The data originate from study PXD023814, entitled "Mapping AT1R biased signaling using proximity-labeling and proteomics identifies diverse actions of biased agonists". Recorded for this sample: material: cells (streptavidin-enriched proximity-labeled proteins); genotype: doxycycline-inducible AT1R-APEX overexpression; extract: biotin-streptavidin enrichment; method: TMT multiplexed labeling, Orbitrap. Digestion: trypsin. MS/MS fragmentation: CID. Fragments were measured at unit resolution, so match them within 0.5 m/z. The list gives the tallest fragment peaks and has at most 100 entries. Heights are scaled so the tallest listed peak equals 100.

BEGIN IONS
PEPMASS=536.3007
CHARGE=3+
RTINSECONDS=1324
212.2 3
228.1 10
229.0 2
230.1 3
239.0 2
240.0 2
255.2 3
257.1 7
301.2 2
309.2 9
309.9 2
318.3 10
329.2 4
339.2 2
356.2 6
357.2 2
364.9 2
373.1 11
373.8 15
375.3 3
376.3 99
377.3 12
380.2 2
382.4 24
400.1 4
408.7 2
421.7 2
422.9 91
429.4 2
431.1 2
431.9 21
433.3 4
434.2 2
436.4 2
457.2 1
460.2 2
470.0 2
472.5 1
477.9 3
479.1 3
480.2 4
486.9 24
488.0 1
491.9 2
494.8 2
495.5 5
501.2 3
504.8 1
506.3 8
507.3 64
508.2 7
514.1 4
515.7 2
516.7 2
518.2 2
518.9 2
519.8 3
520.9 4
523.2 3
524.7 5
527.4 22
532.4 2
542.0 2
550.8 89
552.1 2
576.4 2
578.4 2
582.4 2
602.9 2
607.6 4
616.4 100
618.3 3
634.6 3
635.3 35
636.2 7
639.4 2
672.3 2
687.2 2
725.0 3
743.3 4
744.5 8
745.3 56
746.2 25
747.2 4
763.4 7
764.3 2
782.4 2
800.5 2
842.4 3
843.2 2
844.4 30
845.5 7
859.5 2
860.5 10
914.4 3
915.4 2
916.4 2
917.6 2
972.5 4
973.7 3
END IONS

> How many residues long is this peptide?
Its length is 10 residues.

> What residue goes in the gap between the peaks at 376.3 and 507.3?
Measured gap 131.0 versus residue mass 131.0: a match to methionine (M).

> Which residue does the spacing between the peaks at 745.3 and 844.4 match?
The match is valine (V): gap 99.1, residue mass 99.1.

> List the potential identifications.
[TMT6plex]-ADSLEVQQMK[TMT6plex]
Probability correct: 0.99
Next best: none

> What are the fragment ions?
376.3,y1
507.3,y2
635.3,y3
318.3,y3^2
763.4,y4
382.4,y4^2
431.9,y5^2
301.2,b1
745.3,b5
373.1,b5^2
844.4,b6
422.9,b6^2
972.5,b7
486.9,b7^2
550.8,b8^2
616.4,b9^2
618.3,y3-NH3
309.2,b4^2 or y3-H2O^2
377.3,y1 isotope
508.2,y2 isotope
636.2,y3 isotope
746.2,b5 isotope
764.3,y4 isotope
845.5,b6 isotope

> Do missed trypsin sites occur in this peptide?
None.

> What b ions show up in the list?
b1, b5, b6, b7, b8 and b9.

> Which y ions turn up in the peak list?
y1, y2, y3, y4 and y5.

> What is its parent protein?
Merlin (NF2, P35240), residues 313 to 322.